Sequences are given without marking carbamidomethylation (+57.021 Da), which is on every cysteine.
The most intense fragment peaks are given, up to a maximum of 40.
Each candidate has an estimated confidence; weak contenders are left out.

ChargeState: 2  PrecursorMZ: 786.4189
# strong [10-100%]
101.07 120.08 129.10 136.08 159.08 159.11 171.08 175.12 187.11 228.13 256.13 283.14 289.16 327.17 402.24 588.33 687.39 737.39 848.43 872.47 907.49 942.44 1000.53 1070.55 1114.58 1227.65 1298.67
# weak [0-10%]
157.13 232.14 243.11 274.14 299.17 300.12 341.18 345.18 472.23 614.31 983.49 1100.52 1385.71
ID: SVSALNQGQVWIGGR
Estimated probability: 0.99
Molecular formula: C68H110N22O21; Precursor mass error: +1.1 ppm; Intensity explained: 76%; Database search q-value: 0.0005; Protein match: Bone marrow proteoglycan (PRG2, P13727); Residues: 148-162; Species: Homo sapiens; Peptide ends: one end was not made by the enzyme; Stretches of unproven order: S1-V2, G8-Q9
Peak identities: {"101.07": "immonium Q", "159.08": "int(SA)", "159.11": "a2", "175.12": "y1", "187.11": "b2", "228.13": "int(LN)", "232.14": "y2", "243.11": "int(NQ)", "256.13": "b3-H2O", "274.14": "b3", "289.16": "y3", "299.17": "int(ALN)", "327.17": "b4-H2O", "345.18": "b4", "402.24": "y4", "588.33": "y5", "687.39": "y6", "872.47": "y8", "983.49": "y9-NH3", "1000.53": "y9", "1114.58": "y10", "1227.65": "y11", "1298.67": "y12", "1385.71": "y13"}

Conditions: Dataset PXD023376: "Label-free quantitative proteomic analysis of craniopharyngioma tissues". Organism of origin: Homo sapiens. Conditions of this sample: material: tumor tissue; clinical group: papillary craniopharyngioma. Peptides were produced with trypsin as the protease. Which instrument and fragmentation? Q Exactive Plus and HCD.